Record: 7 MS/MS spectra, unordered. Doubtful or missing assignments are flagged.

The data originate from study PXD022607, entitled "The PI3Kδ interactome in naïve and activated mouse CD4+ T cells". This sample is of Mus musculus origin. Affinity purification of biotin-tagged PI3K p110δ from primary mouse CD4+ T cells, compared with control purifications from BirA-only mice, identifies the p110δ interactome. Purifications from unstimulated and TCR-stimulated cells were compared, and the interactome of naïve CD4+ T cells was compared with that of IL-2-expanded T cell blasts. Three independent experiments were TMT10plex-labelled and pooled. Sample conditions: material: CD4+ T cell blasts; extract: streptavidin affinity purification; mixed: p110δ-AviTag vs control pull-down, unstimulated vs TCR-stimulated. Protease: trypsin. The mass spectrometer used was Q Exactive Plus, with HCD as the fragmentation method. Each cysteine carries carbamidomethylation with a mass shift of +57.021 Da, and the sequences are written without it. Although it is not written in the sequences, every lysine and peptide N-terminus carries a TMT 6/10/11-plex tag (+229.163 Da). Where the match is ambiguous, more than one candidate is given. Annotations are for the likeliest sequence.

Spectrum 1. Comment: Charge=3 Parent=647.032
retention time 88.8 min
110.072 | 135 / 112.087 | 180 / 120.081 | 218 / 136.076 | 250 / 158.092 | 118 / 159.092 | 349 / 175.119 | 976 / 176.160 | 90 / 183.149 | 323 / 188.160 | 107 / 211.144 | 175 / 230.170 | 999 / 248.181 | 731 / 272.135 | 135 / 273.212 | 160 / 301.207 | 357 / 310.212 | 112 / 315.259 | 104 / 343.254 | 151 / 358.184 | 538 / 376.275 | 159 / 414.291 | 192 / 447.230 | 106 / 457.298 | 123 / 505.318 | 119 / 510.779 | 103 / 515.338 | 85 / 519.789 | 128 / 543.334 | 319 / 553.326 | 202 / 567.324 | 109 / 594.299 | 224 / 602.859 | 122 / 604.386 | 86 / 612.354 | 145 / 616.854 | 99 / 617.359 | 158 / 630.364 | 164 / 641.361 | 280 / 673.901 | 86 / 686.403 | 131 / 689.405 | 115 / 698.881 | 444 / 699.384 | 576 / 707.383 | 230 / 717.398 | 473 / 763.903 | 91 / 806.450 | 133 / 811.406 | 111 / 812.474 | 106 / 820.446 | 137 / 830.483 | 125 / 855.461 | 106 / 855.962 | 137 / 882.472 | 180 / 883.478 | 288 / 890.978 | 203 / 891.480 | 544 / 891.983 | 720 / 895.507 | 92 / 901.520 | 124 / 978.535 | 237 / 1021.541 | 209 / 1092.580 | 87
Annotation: none
Peptide call: no confident match

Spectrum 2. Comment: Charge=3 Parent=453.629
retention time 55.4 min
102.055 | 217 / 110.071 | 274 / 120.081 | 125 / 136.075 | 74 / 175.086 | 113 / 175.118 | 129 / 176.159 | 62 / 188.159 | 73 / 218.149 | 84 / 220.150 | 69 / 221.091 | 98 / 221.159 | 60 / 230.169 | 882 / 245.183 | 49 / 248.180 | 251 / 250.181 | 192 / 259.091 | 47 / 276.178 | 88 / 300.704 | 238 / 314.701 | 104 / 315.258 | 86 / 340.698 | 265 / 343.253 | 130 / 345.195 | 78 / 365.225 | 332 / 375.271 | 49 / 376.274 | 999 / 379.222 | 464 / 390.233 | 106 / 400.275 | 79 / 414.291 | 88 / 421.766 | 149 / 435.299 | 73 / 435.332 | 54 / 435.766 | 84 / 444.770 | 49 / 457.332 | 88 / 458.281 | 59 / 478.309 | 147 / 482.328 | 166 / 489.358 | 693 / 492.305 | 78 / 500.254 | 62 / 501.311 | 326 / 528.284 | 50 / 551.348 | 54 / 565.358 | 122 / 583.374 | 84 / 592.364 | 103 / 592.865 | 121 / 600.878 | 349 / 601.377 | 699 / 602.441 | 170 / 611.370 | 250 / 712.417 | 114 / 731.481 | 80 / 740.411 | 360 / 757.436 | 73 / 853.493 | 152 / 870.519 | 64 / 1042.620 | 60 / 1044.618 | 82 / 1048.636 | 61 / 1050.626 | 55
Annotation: 376.274 -> y1 +K | 489.358 -> y2 +L | 245.183 -> y2++ | 602.441 -> y3 +L | 731.481 -> y4 +E | 343.253 -> b1 +I | 250.181 -> b2++ +R | 314.701 -> b3++ +E | 757.436 -> b4 +E | 379.222 -> b4++ | 870.519 -> b5 +L | 435.766 -> b5++ | 492.305 -> b6++ +L | 482.328 -> b2-NH3 | 611.370 -> b3-NH3 | 740.411 -> b4-NH3 | 853.493 -> b5-NH3 | 315.258 -> a1 | 102.055 -> imm. E | 230.169 -> tag ion
Peptide call: IREELLK
Chance of being right: 0.85
Modified residues: only the fixed ones; Matched intensity: 48%; Backbone bonds with an ion: 6 of 6; Stretches of unproven order: none

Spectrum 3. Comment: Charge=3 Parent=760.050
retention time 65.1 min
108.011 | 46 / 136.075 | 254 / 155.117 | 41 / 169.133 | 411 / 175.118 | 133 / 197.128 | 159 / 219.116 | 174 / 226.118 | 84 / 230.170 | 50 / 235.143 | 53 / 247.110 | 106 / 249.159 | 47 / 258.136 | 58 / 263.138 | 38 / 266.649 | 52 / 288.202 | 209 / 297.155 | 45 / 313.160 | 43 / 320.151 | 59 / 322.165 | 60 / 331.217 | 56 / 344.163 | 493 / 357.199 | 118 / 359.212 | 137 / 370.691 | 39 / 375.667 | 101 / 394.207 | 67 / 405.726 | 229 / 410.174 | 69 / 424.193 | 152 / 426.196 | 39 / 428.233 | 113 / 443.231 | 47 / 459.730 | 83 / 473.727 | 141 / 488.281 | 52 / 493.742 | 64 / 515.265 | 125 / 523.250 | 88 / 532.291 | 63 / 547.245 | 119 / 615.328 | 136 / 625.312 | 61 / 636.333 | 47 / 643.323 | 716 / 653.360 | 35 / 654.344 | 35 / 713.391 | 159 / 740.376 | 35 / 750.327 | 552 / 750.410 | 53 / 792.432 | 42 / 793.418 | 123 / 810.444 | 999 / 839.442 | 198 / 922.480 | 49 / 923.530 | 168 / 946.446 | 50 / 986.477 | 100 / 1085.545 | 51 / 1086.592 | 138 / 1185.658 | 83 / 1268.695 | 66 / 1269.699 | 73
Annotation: none
Peptide call: unknown

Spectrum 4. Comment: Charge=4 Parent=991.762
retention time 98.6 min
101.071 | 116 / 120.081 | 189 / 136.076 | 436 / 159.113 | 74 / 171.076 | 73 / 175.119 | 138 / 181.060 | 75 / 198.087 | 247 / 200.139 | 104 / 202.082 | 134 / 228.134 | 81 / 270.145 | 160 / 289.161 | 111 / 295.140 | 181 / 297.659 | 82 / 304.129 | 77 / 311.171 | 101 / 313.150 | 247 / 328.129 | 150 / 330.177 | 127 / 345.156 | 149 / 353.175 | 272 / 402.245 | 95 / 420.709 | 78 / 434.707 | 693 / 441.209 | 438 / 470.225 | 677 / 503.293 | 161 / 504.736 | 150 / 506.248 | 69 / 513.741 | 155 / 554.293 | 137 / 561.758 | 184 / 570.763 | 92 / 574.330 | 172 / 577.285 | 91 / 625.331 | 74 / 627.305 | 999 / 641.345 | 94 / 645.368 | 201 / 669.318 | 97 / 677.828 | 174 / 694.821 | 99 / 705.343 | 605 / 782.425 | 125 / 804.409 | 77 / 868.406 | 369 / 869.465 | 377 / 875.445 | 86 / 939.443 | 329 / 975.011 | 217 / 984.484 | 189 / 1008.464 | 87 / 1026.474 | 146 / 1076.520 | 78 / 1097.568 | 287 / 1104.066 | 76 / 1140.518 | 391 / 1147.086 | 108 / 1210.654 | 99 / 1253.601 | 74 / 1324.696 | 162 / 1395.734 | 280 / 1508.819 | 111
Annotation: none
Peptide call: no reliable match

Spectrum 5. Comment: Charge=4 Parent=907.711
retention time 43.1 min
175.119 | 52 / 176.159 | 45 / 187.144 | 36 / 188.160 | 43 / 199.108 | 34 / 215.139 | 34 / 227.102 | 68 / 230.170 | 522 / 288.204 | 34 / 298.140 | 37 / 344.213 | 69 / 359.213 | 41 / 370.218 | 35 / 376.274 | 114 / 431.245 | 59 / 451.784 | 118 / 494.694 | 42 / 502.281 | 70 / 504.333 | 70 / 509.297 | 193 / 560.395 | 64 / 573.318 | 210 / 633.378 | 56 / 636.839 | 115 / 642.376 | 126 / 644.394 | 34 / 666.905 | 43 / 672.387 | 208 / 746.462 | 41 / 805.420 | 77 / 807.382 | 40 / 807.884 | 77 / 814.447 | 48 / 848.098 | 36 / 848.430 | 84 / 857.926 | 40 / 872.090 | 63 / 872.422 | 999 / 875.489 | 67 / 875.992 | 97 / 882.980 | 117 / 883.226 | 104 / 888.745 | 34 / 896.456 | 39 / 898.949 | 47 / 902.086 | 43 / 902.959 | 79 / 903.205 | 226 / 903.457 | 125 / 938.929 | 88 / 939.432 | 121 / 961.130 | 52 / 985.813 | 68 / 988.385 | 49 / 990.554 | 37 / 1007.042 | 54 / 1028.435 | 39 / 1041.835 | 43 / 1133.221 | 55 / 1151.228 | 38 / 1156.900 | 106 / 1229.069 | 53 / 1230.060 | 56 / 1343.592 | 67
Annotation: 376.274 -> y1 +K | 504.333 -> y2 +Q | 633.378 -> y3 +E | 746.462 -> y4 +I | 875.489 -> y11++ | 344.213 -> b1 +N | 431.245 -> b2 +S | 502.281 -> b3 +A | 573.318 -> b4 +A | 672.387 -> b5 +V | 807.382 -> b13++ | 644.394 -> a5 | 230.170 -> tag ion | 807.884 -> b13++ iso1 | 875.992 -> y11++ iso1
Peptide call: NSAAVPGEEEREDFDTSTENKNIEQK via the M+3 peak
Chance of being right: 0.85
Modified residues: only the fixed ones; Matched intensity: 29%; Backbone bonds with an ion: 11 of 25; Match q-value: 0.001; Species: Mus musculus; Stretches of unproven order: P6-D13, F14-D15, T16-N22

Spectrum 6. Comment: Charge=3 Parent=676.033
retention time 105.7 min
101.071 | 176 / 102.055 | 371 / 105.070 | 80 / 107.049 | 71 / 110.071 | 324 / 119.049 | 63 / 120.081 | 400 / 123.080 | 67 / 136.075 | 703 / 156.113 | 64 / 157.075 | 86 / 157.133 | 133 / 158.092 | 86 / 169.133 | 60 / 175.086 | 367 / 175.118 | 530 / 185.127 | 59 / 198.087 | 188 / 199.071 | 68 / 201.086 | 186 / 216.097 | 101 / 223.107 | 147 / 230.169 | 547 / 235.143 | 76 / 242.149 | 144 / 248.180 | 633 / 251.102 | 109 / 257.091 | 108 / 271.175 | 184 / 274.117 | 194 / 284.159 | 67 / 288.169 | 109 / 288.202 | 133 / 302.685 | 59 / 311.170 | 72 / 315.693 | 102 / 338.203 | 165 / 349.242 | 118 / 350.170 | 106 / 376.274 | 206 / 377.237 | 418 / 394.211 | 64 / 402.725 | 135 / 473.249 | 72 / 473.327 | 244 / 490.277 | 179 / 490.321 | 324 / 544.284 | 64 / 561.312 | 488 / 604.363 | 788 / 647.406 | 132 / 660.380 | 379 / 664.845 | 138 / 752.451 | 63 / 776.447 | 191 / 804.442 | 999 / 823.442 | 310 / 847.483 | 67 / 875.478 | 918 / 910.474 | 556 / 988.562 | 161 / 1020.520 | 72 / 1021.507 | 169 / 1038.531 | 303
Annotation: 175.118 -> y1 +R | 288.202 -> y2 +L | 490.277 -> y3 +W[+15.9949] | 561.312 -> y4 +A | 660.380 -> y5 +V | 823.442 -> y6 +Y | 910.474 -> y7 +S | 1038.531 -> y8 +Q | 377.237 -> b1 +F | 490.321 -> b2 +L | 604.363 -> b3 +N | 804.442 -> b5 +AE | 875.478 -> b6 +A | 988.562 -> b7 +L | 158.092 -> y1-NH3 | 271.175 -> y2-NH3 | 473.249 -> y3-NH3 | 544.284 -> y4-NH3 | 1020.520 -> y8-H2O | 1021.507 -> y8-NH3 | 349.242 -> a1 | 776.447 -> a5 | 847.483 -> a6 | 157.133 -> AL-CO internal | 185.127 -> AL internal | 198.087 -> QS-H2O internal | 201.086 -> AE internal | 216.097 -> QS internal | 223.107 -> SY-CO internal | 242.149 -> LQ internal | 251.102 -> SY internal | 274.117 -> AW[+15.9949] internal | 350.170 -> SYV internal | 101.071 -> imm. Q | 102.055 -> imm. E | 120.081 -> imm. F | 136.075 -> imm. Y | 230.169 -> tag ion
Peptide call: FLNAEALQSYVAW[+15.9949]LR
Chance of being right: 0.90
Modified residues: oxidation on W13; Matched intensity: 75%; Backbone bonds with an ion: 13 of 14; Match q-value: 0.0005; Species: Mus musculus; Stretches of unproven order: A4-E5

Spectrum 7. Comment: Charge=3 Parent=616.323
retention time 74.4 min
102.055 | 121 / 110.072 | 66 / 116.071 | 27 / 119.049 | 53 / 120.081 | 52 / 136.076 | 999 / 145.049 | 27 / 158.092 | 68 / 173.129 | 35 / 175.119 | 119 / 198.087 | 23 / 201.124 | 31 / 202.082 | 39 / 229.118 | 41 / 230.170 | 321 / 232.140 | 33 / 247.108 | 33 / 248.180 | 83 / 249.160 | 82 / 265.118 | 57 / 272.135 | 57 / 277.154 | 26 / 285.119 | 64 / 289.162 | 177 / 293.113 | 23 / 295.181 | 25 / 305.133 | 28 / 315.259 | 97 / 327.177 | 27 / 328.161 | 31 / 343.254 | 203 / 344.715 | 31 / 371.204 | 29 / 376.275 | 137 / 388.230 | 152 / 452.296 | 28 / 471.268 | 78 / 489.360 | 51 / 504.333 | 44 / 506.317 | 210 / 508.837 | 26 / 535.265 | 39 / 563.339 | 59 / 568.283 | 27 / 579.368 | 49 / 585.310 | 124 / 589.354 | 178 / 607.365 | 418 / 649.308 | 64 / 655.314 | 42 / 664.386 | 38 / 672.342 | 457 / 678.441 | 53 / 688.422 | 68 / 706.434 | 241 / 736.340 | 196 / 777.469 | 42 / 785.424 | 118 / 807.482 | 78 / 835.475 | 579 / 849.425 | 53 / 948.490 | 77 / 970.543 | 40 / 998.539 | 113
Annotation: none
Peptide call: unassigned